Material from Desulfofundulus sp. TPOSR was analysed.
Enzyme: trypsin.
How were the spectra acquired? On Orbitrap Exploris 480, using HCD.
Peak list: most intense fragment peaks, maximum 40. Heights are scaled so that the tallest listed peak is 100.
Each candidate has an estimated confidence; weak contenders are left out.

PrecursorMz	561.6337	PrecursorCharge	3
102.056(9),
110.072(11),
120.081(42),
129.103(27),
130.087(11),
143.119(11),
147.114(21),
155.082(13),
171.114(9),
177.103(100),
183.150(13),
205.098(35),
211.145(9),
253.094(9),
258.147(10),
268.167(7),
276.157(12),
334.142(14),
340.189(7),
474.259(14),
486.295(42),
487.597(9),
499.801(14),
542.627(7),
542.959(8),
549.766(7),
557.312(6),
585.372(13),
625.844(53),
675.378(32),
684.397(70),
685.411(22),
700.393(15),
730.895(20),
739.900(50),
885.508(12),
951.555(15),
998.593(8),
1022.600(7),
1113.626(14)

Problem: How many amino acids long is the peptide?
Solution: 15 residues in total.

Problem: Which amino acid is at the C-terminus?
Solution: Lysine, K.

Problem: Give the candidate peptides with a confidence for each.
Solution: GFEVHDLGKDVPLEK
Posterior probability: 99%

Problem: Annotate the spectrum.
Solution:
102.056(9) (E immonium),
110.072(11) (H immonium),
120.081(42) (F immonium),
129.103(27) (y1-H2O),
130.087(11) (y1-NH3),
143.119(11) (int LG-CO),
147.114(21) (y1),
155.082(13) (?),
171.114(9) (int LG),
177.103(100) (a2),
183.150(13) (int PL-CO),
205.098(35) (b2),
211.145(9) (int PL),
253.094(9) (int HD),
258.147(10) (y2-H2O),
268.167(7) (?),
276.157(12) (y2),
334.142(14) (b3),
340.189(7) (int PLE),
474.259(14) (?),
486.295(42) (y4),
487.597(9) (?),
499.801(14) (y9²⁺),
542.627(7) (y14³⁺),
542.959(8) (y14³⁺ isotope),
549.766(7) (b10²⁺),
557.312(6) (y10²⁺),
585.372(13) (?),
625.844(53) (y11²⁺),
675.378(32) (y12²⁺),
684.397(70) (?),
685.411(22) (?),
700.393(15) (y6),
730.895(20) (y13-H2O²⁺),
739.900(50) (y13²⁺),
885.508(12) (y8),
951.555(15) (?),
998.593(8) (y9),
1022.600(7) (?),
1113.626(14) (y10)